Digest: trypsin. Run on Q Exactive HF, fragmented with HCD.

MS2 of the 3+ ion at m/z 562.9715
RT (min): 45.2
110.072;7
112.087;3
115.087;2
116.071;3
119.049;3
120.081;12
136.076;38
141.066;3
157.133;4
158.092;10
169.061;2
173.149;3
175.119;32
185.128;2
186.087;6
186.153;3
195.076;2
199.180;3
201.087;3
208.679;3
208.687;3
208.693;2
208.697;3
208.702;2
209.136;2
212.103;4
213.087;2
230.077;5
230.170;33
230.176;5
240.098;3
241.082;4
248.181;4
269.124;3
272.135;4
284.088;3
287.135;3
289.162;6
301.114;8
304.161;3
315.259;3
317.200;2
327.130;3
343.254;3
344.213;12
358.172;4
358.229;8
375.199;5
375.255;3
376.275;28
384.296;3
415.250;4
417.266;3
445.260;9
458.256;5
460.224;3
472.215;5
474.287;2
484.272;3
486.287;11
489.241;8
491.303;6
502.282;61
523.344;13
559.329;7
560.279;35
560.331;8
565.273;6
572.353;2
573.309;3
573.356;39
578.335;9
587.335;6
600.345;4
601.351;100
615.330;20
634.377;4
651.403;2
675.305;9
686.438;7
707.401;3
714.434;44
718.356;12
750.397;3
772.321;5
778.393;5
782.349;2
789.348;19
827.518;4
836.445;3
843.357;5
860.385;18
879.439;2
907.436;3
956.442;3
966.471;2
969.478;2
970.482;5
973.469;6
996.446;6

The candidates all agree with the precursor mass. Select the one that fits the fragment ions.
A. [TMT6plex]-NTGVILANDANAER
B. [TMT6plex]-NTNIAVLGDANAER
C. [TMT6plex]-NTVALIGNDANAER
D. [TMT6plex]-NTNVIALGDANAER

[TMT6plex]-NTGVILANDANAER (A).

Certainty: confident, 99%
Peak labels:
601.351: b4+
502.282: b3+
714.434: b5+
573.356: a4+
560.279: y5+
230.170: tag ion
175.119: y1+
789.348: y7+
860.385: y8+
344.213: b1+
158.092: y1-NH3+
445.260: b2+
675.305: y6+
301.114: int(AND)
489.241: y4+
686.438: a5+
186.087: int(AN)
973.469: y9+
230.077: int(ND)
843.357: y8-NH3+
772.321: y7-NH3+
472.215: y4-NH3+
375.199: y3+
157.133: int(LA-CO)
358.172: y3-NH3+
827.518: b6+
287.135: y2-NH3+
484.272: b3-H2O+
956.442: y9-NH3+
112.087: imm. R-NH3
417.266: a2+
201.087: int(AE)
304.161: y2+
474.287: a3+
185.128: int(LA)